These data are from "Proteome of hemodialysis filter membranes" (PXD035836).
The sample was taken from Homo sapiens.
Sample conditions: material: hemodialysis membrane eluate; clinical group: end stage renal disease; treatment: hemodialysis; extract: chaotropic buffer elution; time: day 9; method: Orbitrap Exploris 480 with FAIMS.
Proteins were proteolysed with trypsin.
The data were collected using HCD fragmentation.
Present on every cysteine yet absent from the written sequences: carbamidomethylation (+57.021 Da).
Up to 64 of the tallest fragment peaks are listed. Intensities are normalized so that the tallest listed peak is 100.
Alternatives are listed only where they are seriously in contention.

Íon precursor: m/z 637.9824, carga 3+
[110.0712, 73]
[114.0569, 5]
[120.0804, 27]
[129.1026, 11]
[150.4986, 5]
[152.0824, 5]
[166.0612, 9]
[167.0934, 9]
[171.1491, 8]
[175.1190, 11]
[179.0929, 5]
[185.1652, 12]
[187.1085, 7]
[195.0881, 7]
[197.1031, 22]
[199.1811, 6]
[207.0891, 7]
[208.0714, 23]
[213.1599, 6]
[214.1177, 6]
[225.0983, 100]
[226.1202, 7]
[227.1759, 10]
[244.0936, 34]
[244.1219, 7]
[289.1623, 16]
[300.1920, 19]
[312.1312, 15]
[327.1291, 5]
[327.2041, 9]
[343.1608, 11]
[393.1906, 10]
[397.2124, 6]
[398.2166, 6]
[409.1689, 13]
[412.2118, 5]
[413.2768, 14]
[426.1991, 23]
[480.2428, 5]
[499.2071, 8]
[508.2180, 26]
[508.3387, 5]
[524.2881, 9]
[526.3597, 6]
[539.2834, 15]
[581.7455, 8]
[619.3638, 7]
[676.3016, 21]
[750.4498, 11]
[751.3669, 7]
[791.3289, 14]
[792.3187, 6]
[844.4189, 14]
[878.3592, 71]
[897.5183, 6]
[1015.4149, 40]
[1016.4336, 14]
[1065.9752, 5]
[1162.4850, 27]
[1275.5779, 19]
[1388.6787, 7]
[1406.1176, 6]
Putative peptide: SHSVLILFHSDNSGENR
ID confidence: 99%
Modified residues: none; Elemental formula: C81H126N26O28; Calculated mass: 1910.9235 Da; Matched intensity: 74%; Bond coverage: 12 of 16; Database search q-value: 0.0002; Protein: Mannan-binding lectin serine protease 1 (MASP1, P48740); Position in protein: 272-288; Precursor neutral mass: 1910.925 Da; Residues the ladder does not order: S1-H2, N12-E15
Assigned peaks:
- 110.0712: Imm-H
- 120.0804: Imm-F
- 175.1190: y1+
- 185.1652: VL-CO internal
- 187.1085: SV internal
- 197.1031: a2+
- 199.1811: LI-CO internal
- 207.0891: b2-H2O+
- 213.1599: VL internal
- 225.0983: b2+
- 227.1759: LI internal
- 244.0936: EN internal
- 289.1623: y2+
- 300.1920: SVL internal
- 312.1312: b3+
- 393.1906: b4-H2O+
- 398.2166: LFH internal
- 413.2768: SVLI internal
- 499.2071: y9-H2O++
- 508.2180: y9++
- 524.2881: b5+
- 581.7455: y10++
- 619.3638: b6-H2O+
- 676.3016: y6+
- 750.4498: b7+
- 751.3669: y13++
- 791.3289: y7+
- 844.4189: y15++
- 878.3592: y8+
- 897.5183: b8+
- 1015.4149: y9+
- 1162.4850: y10+
- 1275.5779: y11+